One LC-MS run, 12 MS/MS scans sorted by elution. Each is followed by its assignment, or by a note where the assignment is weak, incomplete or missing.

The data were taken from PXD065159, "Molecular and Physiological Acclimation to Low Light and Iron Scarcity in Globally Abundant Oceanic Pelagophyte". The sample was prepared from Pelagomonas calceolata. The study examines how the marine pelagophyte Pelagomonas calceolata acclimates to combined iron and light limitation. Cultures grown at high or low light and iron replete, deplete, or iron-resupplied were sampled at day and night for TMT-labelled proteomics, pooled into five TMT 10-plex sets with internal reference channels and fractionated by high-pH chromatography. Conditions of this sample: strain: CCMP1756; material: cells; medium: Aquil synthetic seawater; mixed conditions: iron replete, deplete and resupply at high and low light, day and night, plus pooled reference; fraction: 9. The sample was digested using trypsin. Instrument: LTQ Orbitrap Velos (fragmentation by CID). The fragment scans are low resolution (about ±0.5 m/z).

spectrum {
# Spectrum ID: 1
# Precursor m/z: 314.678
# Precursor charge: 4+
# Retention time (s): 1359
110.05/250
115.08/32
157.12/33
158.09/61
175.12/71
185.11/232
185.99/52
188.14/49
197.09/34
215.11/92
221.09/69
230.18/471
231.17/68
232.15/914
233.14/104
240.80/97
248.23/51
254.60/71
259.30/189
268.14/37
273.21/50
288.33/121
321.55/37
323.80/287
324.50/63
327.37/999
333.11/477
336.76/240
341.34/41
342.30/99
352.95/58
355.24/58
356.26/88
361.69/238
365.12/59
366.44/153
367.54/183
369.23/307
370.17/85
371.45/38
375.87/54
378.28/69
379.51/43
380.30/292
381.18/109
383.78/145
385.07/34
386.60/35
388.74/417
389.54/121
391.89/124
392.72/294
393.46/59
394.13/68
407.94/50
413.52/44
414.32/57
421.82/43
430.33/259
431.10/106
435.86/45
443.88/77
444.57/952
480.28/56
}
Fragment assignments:
| m/z | ion |
|---|---|
| 175.12 | y1 +R |
| 232.15 | y2 +G |
| 369.23 | y3 +H |
| 259.30 | b2 2+ +[TMT6plex]-MR |
| 323.80 | b3 2+ +E |
| 380.30 | b4 2+ +L |
| 444.57 | b5 2+ +Q |
| 215.11 | y2-NH3 |
| 333.11 | a1 |
| 110.05 | H immonium |
Top hit: [TMT6plex]-MRELQHGR
ID confidence: near certain
Explained intensity: 38% | Residues whose order the peaks leave open: M1-R2

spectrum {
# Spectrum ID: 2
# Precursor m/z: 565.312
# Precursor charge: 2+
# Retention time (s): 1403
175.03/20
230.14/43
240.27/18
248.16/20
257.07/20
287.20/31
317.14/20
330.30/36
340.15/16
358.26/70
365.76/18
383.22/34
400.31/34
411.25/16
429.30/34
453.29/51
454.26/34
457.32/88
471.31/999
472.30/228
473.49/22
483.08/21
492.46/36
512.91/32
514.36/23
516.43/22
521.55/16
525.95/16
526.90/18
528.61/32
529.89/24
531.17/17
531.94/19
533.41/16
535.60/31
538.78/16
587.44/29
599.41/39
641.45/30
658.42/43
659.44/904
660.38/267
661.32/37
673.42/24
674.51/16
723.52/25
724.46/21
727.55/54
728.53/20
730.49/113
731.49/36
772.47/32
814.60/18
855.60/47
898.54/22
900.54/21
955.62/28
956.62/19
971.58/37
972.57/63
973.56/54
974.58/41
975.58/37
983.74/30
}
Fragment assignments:
| m/z | ion |
|---|---|
| 175.03 | y1 +R |
| 400.31 | y4 +PAG |
| 471.31 | y5 +A |
| 673.42 | y7 +SD |
| 772.47 | y8 +V |
| 287.20 | b1 +[TMT6plex]-G |
| 358.26 | b2 +A |
| 457.32 | b3 +V |
| 659.44 | b5 +SD |
| 730.49 | b6 +A |
| 898.54 | b8 +PA |
| 955.62 | b9 +G |
| 383.22 | y4-NH3 |
| 453.29 | y5-H2O |
| 641.45 | b5-H2O |
| 330.30 | a2 |
| 429.30 | a3 |
| 516.43 | a4 |
| 472.30 | y5 M+1 |
| 660.38 | b5 M+1 |
| 731.49 | b6 M+1 |
| 956.62 | b9 M+1 |
Top hit: [TMT6plex]-GAVSDAPAGR
ID confidence: near certain
Explained intensity: 73% | Residues whose order the peaks leave open: S4-D5, P7-A8

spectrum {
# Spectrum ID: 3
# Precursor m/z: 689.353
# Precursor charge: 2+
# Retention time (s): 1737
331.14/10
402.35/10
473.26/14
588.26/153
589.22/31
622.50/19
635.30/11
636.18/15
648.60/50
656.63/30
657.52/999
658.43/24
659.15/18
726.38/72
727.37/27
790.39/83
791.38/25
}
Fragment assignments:
| m/z | ion |
|---|---|
| 790.39 | y7 |
| 473.26 | b3 +[TMT6plex]-TAA |
| 588.26 | b4 +D |
| 791.38 | y7 M+1 |
Top hit: [TMT6plex]-TAADSPNGM[Oxidation]LR
ID confidence: very likely
Explained intensity: 17% | Residues whose order the peaks leave open: T1-A3, S5-R11

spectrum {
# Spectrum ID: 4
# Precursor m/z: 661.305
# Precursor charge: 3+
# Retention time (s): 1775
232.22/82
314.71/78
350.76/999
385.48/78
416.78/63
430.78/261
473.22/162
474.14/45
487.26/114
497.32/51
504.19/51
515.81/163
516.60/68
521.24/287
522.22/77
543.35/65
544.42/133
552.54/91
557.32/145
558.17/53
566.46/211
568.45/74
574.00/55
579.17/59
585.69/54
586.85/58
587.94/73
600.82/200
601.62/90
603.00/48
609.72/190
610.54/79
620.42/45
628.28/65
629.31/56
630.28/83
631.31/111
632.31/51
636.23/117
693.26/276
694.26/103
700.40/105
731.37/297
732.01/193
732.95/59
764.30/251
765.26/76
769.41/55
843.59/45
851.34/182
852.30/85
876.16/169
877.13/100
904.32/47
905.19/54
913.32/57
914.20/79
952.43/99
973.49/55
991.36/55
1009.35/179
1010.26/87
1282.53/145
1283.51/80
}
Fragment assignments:
| m/z | ion |
|---|---|
| 232.22 | y2 +GR |
| 521.24 | y4 +C[Carbamidomethyl]E |
| 636.23 | y5 +D |
| 693.26 | y6 +G |
| 764.30 | y7 +A |
| 851.34 | y8 +S |
| 952.43 | y9 +T |
| 1009.35 | y10 +G |
| 1282.53 | y12 +C[Carbamidomethyl]L |
| 700.40 | b5 |
| 350.76 | b5 2+ |
| 430.78 | b6 2+ +C[Carbamidomethyl] |
| 973.49 | b7 +L |
| 487.26 | b7 2+ |
| 515.81 | b8 2+ +G |
| 566.46 | b9 2+ +T |
| 609.72 | b10 2+ +S |
| 731.37 | b13 2+ +AGD |
| 876.16 | b15 2+ +C[Carbamidomethyl]E |
| 904.32 | b16 2+ +G |
| 504.19 | y4-NH3 |
| 991.36 | y10-H2O |
| 497.32 | b3-NH3 |
| 568.45 | b4-NH3 |
| 600.82 | b10-H2O 2+ |
| 557.32 | b9-H2O 2+ or a4 |
| 522.22 | y4 M+1 |
| 694.26 | y6 M+1 |
| 765.26 | y7 M+1 |
| 852.30 | y8 M+1 |
| 1010.26 | y10 M+1 |
| 1283.51 | y12 M+1 |
Top hit: [TMT6plex]-RGAADC[Carbamidomethyl]LGTSAGDC[Carbamidomethyl]EGR
ID confidence: near certain
Explained intensity: 69% | Residues whose order the peaks leave open: R1-D5, C14-E15

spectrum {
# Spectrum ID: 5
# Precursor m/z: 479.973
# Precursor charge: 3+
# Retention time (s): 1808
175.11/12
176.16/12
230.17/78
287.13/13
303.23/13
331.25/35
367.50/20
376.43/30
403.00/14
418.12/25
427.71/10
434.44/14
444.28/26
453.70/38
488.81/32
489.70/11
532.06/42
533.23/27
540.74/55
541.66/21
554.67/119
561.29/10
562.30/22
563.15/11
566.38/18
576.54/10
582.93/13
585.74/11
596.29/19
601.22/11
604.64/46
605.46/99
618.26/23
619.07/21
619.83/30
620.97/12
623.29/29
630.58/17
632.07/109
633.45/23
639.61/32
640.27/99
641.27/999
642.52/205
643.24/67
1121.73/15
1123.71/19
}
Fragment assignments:
| m/z | ion |
|---|---|
| 376.43 | y1 +K[TMT6plex] |
| 367.50 | y2 2+ +K[TMT6plex] |
| 418.12 | y3 2+ +T |
| 453.70 | y4 2+ +A |
| 488.81 | y5 2+ +A |
| 554.67 | y6 2+ +M |
| 331.25 | b1 +[TMT6plex]-T |
| 604.64 | b4 +MAA |
| 532.06 | b6 2+ +TK[TMT6plex] |
Top hit: [TMT6plex]-TMAATK[TMT6plex]K[TMT6plex]
ID confidence: very likely
Explained intensity: 15% | Residues whose order the peaks leave open: none

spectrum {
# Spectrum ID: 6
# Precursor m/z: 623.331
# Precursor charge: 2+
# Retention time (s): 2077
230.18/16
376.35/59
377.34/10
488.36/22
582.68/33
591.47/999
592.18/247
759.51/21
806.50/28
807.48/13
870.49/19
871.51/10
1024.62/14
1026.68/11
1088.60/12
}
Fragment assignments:
| m/z | ion |
|---|---|
| 376.35 | y1 +K[TMT6plex] |
| 870.49 | b6 |
| 377.34 | y1 M+1 |
| 871.51 | b6 M+1 |
Top hit: [TMT6plex]-SFGSM[Oxidation]DK[TMT6plex]
ID confidence: toss-up

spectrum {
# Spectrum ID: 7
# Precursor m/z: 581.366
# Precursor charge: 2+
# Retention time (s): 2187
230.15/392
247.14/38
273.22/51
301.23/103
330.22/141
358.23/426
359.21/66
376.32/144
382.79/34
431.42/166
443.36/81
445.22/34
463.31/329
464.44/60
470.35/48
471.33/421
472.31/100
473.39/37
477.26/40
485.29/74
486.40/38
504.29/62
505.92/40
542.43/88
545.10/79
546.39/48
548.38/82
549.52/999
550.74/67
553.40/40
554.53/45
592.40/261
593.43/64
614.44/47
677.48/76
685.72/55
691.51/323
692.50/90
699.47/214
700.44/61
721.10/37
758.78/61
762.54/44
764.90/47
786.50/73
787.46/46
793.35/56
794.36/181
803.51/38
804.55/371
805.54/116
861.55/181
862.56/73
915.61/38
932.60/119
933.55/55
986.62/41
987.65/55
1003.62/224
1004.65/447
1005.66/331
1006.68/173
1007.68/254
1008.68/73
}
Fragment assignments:
| m/z | ion |
|---|---|
| 376.32 | y1 +K[TMT6plex] |
| 477.26 | y2 +T |
| 548.38 | y3 +A |
| 677.48 | y4 +E |
| 861.55 | y6 +AL |
| 431.42 | y6 2+ |
| 301.23 | b1 +[TMT6plex]-A |
| 485.29 | b3 +AL |
| 614.44 | b4 +E |
| 786.50 | b6 +AT |
| 358.23 | y1-H2O |
| 330.22 | y4-H2O 2+ |
| 273.22 | a1 |
| 787.46 | b6 M+1 |
| 862.56 | y6 M+1 |
Top hit: [TMT6plex]-AALEATK[TMT6plex]
ID confidence: likely
Other candidates: [TMT6plex]-AGVLDTK[TMT6plex] (long shot)
The evidence is split between these peptides.

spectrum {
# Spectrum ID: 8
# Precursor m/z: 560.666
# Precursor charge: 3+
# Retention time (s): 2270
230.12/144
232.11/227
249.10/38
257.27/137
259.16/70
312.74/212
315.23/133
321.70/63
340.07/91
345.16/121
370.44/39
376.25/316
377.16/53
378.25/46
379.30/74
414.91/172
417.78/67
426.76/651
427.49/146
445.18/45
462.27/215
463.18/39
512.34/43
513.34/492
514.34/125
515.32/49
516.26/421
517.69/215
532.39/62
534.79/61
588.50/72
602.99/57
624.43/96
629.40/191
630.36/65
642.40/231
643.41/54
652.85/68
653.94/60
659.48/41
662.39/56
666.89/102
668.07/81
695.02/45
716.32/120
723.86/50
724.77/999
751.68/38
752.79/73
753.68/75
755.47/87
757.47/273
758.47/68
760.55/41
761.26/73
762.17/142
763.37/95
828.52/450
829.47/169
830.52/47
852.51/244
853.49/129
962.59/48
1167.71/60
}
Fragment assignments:
| m/z | ion |
|---|---|
| 376.25 | y1 +K[TMT6plex] |
| 513.34 | y2 +H |
| 257.27 | y2 2+ |
| 642.40 | y3 +E |
| 321.70 | y3 2+ |
| 755.47 | y4 +I |
| 852.51 | y5 +P |
| 426.76 | y5 2+ |
| 462.27 | y6 2+ +A |
| 445.18 | b3 +[TMT6plex]-TGG |
| 516.26 | b4 +A |
| 629.40 | b5 +L |
| 315.23 | b5 2+ |
| 757.47 | b6 +Q |
| 379.30 | b6 2+ |
| 828.52 | b7 +A |
| 414.91 | b7 2+ |
| 1167.71 | b10 +PIE |
| 652.85 | b11 2+ +H |
| 624.43 | y3-H2O |
| 377.16 | y1 M+1 |
| 514.34 | y2 M+1 |
| 630.36 | b5 M+1 |
| 643.41 | y3 M+1 |
| 758.47 | b6 M+1 |
| 829.47 | b7 M+1 |
| 853.49 | y5 M+1 |
Top hit: [TMT6plex]-TGGALQAPIEHK[TMT6plex]
ID confidence: near certain
Explained intensity: 56% | Residues whose order the peaks leave open: T1-G3

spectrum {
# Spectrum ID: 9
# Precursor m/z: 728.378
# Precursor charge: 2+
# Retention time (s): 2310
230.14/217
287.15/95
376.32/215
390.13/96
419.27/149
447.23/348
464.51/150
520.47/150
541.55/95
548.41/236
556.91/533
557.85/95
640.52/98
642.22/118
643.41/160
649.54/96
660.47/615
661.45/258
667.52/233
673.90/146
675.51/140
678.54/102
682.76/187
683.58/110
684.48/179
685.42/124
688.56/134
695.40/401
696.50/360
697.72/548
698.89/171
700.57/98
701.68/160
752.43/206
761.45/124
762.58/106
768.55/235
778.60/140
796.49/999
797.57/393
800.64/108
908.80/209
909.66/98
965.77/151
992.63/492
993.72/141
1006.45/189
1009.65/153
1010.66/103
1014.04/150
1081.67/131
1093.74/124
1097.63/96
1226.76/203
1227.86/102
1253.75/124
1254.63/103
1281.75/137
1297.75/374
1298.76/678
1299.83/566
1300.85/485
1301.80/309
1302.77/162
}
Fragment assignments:
| m/z | ion |
|---|---|
| 660.47 | y6 |
| 761.45 | y7 +T |
| 1009.65 | y9 +TF |
| 287.15 | b1 +[TMT6plex]-G |
| 447.23 | b2 +C[Carbamidomethyl] |
| 548.41 | b3 +T |
| 695.40 | b4 +F |
| 796.49 | b5 +T |
| 992.63 | b7 +PV |
| 1093.74 | b8 +T |
| 1281.75 | b10 +TS |
| 643.41 | y6-NH3 |
| 419.27 | a2 |
| 520.47 | a3 |
| 667.52 | a4 |
| 1253.75 | a10 |
| 661.45 | y6 M+1 |
| 797.57 | b5 M+1 |
| 993.72 | b7 M+1 |
| 1010.66 | y9 M+1 |
Top hit: [TMT6plex]-GC[Carbamidomethyl]TFTPVTTSR
ID confidence: near certain
Explained intensity: 38% | Residues whose order the peaks leave open: P6-V7, T9-S10

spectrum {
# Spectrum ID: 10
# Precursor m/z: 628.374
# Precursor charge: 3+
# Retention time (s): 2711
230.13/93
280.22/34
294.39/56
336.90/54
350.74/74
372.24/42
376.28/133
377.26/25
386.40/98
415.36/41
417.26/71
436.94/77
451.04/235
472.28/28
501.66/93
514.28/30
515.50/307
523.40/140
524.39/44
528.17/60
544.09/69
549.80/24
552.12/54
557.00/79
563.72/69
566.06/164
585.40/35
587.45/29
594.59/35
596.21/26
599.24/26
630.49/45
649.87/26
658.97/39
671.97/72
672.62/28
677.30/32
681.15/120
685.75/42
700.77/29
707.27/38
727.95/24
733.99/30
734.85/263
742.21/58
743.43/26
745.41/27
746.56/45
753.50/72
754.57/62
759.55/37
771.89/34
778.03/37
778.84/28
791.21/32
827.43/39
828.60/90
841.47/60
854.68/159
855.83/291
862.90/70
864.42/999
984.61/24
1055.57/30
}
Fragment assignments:
| m/z | ion |
|---|---|
| 376.28 | y1 +K[TMT6plex] |
| 523.40 | y2 +F |
| 854.68 | y5 +TET |
| 587.45 | b1 +[TMT6plex]-K[TMT6plex] |
| 386.40 | b3 2+ +LA |
| 451.04 | b4 2+ +E |
| 515.50 | b5 2+ +E |
| 566.06 | b6 2+ +T |
| 630.49 | b7 2+ +E |
| 681.15 | b8 2+ +T |
| 377.26 | y1 M+1 |
| 524.39 | y2 M+1 |
Top hit: [TMT6plex]-K[TMT6plex]LAEETETFK[TMT6plex]
ID confidence: near certain
Explained intensity: 28% | Residues whose order the peaks leave open: L2-A3

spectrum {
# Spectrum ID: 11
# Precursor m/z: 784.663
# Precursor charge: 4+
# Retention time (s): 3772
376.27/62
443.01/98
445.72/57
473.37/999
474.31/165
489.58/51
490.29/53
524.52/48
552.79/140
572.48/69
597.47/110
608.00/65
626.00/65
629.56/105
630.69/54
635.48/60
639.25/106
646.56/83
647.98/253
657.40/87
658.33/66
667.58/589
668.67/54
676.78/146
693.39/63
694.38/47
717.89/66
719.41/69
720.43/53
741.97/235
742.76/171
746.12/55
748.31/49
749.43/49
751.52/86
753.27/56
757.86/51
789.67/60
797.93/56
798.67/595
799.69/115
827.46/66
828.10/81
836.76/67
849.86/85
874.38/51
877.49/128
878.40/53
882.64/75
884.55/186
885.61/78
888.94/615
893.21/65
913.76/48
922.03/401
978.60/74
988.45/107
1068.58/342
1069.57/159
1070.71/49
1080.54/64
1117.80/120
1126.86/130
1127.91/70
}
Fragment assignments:
| m/z | ion |
|---|---|
| 376.27 | y1 +K[TMT6plex] |
| 473.37 | y2 +P |
| 572.48 | y3 +V |
| 629.56 | y4 +G |
| 884.55 | y7 +PAS |
| 443.01 | y7 2+ |
| 827.46 | y14 2+ |
| 893.21 | y15 2+ +M |
| 693.39 | b4 |
| 877.49 | b6 +AL |
| 978.60 | b7 +T |
| 597.47 | b10 2+ +SGA |
| 647.98 | b11 2+ +T |
| 741.97 | b13 2+ +GM |
| 798.67 | b14 2+ +I |
| 1126.86 | b20 2+ |
| 1117.80 | b20-H2O 2+ |
| 474.31 | y2 M+1 |
| 630.69 | y4 M+1 |
| 878.40 | b6 M+1 |
| 885.61 | y7 M+1 |
Top hit: [TMT6plex]-NAYDALTSGATGMIPESELTPASGVPK[TMT6plex]
ID confidence: very likely
Explained intensity: 43% | Residues whose order the peaks leave open: N1-D4, A5-L6, S8-A10, P15-T20, P21-S23

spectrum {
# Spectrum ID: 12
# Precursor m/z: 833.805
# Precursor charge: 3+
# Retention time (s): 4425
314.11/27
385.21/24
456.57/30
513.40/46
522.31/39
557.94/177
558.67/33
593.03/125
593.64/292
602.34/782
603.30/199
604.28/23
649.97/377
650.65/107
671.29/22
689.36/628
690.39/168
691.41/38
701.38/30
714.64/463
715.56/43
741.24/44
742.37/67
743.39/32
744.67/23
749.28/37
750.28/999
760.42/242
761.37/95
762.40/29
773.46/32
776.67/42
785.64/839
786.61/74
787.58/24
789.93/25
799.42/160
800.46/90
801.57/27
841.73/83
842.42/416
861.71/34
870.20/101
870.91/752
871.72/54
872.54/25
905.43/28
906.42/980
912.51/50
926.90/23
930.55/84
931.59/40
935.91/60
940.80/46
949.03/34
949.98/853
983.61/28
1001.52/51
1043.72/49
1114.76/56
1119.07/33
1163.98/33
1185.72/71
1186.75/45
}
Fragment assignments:
| m/z | ion |
|---|---|
| 689.36 | y7 |
| 760.42 | y8 +A |
| 1001.52 | y11 +ALG |
| 701.38 | b5 |
| 1043.72 | b8 +QTL |
| 1114.76 | b9 +A |
| 557.94 | b9 2+ |
| 1185.72 | b10 +A |
| 593.64 | b10 2+ |
| 649.97 | b11 2+ +L |
| 714.64 | b12 2+ +E |
| 750.28 | b13 2+ +A |
| 842.42 | b15 2+ +AL |
| 870.91 | b16 2+ +G |
| 906.42 | b17 2+ +A |
| 742.37 | y8-H2O |
| 799.42 | y9-H2O |
| 983.61 | y11-H2O |
| 602.34 | y6 or b4 |
| 785.64 | y17 2+ or b14 2+ |
| 930.55 | y10 or b7 |
| 949.98 | y20 2+ or b18 2+ |
| 690.39 | y7 M+1 |
| 761.37 | y8 M+1 |
| 800.46 | y9-H2O M+1 |
| 1186.75 | b10 M+1 |
Top hit: [TMT6plex]-TLTGVQTLAALEAALGASPSTAAR
ID confidence: very likely
Explained intensity: 83% | Residues whose order the peaks leave open: T1-V5, Q6-L8, A14-L15, S18-R24